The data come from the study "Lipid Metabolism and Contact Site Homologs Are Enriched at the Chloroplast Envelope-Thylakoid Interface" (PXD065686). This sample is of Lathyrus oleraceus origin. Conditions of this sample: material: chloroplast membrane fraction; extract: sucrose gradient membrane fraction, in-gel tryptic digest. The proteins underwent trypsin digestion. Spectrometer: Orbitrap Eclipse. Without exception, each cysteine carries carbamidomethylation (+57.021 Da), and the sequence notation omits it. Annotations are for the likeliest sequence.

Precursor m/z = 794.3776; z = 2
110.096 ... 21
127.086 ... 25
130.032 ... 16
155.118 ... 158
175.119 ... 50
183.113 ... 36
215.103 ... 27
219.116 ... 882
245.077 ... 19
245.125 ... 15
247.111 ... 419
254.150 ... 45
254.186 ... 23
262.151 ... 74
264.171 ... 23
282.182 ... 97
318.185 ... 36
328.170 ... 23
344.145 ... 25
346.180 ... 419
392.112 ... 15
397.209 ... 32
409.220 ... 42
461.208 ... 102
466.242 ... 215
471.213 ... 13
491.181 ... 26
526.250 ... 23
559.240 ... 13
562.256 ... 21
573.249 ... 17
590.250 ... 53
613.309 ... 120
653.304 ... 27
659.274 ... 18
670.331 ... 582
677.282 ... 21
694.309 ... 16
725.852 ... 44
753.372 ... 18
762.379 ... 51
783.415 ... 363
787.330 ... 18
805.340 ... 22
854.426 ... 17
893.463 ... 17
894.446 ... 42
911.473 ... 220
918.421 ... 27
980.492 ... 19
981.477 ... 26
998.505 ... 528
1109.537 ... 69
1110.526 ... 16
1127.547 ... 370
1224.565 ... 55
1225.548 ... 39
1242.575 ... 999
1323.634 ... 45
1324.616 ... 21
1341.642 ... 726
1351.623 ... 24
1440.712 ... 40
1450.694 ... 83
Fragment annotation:
y1	175.119
y2	262.151
y3	409.220
y4	466.242
y5	613.309
y6	670.331
y7	783.415
y8	911.473
y9	998.505
y10	1127.547
y11	1242.575
y12	1341.642
y13	1440.712
b2	247.111
b3	346.180
b4	461.208
b5	590.250
b6	677.282
b7	805.340
b8	918.421
y2-NH3	245.125
y6-NH3	653.304
y8-H2O	893.463
y8-NH3	894.446
y9-H2O	980.492
y9-NH3	981.477
y10-H2O	1109.537
y10-NH3	1110.526
y11-H2O	1224.565
y11-NH3	1225.548
y12-H2O	1323.634
y12-NH3	1324.616
b2-CH4SO	183.113
b3-CH4SO	282.182
b3-H2O	328.170
b4-CH4SO	397.209
b5-CH4SO	526.250
b6-H2O	659.274
b7-H2O	787.330
b8-CH4SO	854.426
a2	219.116
a3	318.185
a5	562.256
precursor-CH4SO^2	762.379
int. VD	215.103
int. DE	245.077
int. VDE	344.145
What it could be:
#1 M(+15.99)VVDESQLGFGFSR (confident)
Monoisotopic mass: 1586.7399 Da
Precursor mass error: +0.5 ppm
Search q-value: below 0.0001
Taxon: Pisum sativum
Observed mass: 1586.741 Da
Residues the ladder does not order: none